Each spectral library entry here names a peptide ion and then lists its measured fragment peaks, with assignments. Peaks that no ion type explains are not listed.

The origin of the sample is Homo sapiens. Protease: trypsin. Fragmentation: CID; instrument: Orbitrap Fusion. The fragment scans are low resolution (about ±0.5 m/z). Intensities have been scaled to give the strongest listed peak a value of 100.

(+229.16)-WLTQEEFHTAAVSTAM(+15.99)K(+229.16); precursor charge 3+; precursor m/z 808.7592
376.36=9[y1] 523.31=7[y2] 594.34=7[y3] 631.44=9[y10^2] 650.98=21[b8^2] 695.35=9[y4]
701.57=26[b9^2] 705.11=6[y11^2] 728.00=35[b10-18^2] 736.65=14[b10^2] 772.82=100[b11^2] 821.93=19[b12^2]
881.41=15[y6] 898.14=16[y14^2] 942.58=17[b15-18^2] 952.25=14[y7] 1016.41=16[b6] 1124.38=9[y9]
1125.45=5[y9 iso1]
ID confidence: 99%

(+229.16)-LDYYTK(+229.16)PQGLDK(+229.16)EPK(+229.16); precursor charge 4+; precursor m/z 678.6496
376.46=9[y1] 458.43=34[b2 or y8^3] 473.45=31[y2] 474.53=7[y2 iso1] 480.65=85[y4^2] 538.14=8[y5^2]
610.03=11[y10^3] 622.32=77[b6^2] 704.31=10[b12^3] 735.68=73[y9^2] 747.37=57[b13^3] 752.37=100[y13^3]
784.36=8[b4] 877.40=93[b11^2]
ID confidence: 99%

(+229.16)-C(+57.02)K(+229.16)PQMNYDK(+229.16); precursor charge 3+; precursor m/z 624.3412
374.39=19[b2^2] 376.34=50[y1] 377.29=8[y1 iso1] 390.27=12[b1] 486.97=38[b4^2] 491.38=13[y2]
552.58=35[b5^2] 562.69=12[y7^2] 609.52=81[b6^2] 618.55=21[precursor-18^3] 654.32=19[y3] 690.97=14[b7^2]
741.51=22[y8^2] 747.35=12[b2] 748.57=100[b8^2] 768.45=23[y4]
ID confidence: 99%

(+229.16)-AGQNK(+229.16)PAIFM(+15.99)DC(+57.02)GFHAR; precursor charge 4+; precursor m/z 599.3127
301.25=4[b1] 374.60=23[y6^2] 486.41=4[b3] 530.39=8[y4] 563.71=47[b7^2] 587.34=22[y5]
620.33=100[b8^2] 693.73=49[b9^2] 717.38=15[b15^3] 747.18=19[y6] 767.18=13[b10^2] 824.71=46[b11^2]
862.22=24[y7] 933.17=7[b13^2] 1006.74=8[b14^2]
ID confidence: 99%